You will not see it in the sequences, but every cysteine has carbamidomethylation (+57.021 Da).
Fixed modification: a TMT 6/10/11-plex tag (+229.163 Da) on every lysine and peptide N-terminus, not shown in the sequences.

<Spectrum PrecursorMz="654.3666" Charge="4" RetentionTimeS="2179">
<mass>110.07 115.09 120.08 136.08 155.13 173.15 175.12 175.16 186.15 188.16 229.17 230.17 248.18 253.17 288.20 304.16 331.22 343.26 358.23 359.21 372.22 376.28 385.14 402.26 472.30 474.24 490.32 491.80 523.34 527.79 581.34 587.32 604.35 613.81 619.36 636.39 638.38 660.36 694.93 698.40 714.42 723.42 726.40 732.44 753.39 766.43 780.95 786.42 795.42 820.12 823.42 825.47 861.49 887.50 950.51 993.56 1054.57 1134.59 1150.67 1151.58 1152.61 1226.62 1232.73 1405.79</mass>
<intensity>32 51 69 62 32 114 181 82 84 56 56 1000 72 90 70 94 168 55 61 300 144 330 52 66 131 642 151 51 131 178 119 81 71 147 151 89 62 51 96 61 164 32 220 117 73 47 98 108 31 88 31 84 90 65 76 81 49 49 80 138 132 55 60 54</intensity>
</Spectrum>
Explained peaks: 230.17 intact tag, 331.22 a1, 359.21 b1, 372.22 b4++, 376.28 y1, 385.14 PDGD internal, 474.24 b2, 490.32 y2, 527.79 b7++, 587.32 b3, 613.81 b9++, 619.36 y3, 638.38 y7++, 694.93 y8++, 714.42 y15+++, 726.40 b4-NH3, 732.44 y4, 780.95 y10++, 825.47 b5-NH3, 861.49 y5, 1054.57 b7, 1226.62 b9
Candidates:
1. EDLRVPDGDLGKEIENK	high
Monoisotopic mass: 2613.4582 Da; Precursor error: -8.0 ppm; Matched intensity: 58%; Protein: Eukaryotic translation initiation factor 5A-1 (eif5a, Q6NX89); Residues: 111-127; Organism: Danio rerio; Residues whose order the peaks leave open: V5-D7, G8-D9, G11-K12

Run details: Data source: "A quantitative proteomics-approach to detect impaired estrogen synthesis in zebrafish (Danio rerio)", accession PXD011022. This sample is of Danio rerio origin. Recorded for this sample: material: testis; time: 21 days exposure. The peptides come from proteins digested with trypsin. The mass spectrometer used for acquisition was Q Exactive.